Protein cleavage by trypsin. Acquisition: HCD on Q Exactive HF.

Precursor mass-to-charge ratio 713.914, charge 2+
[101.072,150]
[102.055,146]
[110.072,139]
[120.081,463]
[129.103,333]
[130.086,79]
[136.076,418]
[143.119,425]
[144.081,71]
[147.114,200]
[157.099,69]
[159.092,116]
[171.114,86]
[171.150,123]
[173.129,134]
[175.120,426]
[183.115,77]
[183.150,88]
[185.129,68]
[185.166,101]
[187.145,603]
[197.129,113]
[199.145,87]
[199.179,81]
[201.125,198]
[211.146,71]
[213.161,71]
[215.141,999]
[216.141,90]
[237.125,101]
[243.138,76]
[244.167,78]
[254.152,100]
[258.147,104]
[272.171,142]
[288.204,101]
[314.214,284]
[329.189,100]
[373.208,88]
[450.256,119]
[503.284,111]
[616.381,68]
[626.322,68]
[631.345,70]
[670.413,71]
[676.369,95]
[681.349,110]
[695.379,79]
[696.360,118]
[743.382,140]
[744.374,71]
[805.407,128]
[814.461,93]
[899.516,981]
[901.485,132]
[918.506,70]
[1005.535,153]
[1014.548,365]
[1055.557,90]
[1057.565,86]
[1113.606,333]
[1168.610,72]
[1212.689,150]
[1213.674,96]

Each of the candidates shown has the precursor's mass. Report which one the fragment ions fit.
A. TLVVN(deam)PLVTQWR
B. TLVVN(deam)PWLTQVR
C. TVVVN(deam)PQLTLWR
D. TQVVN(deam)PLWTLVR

B, TLVVN(deam)PWLTQVR. Ion types: b and y; matched: 7 for A, 9 for B, 2 for C and 1 for D.

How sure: confident
Ions assigned: b2 (215.141); y7 (899.516); a2 (187.145); y1 (175.120); y8 (1014.548); y9 (1113.606); b3 (314.214); y10 (1212.689); imm Q (101.072); y7(2+) (450.256); imm W (159.092); b2-18 (197.129); y4 (503.284); y5 (616.381)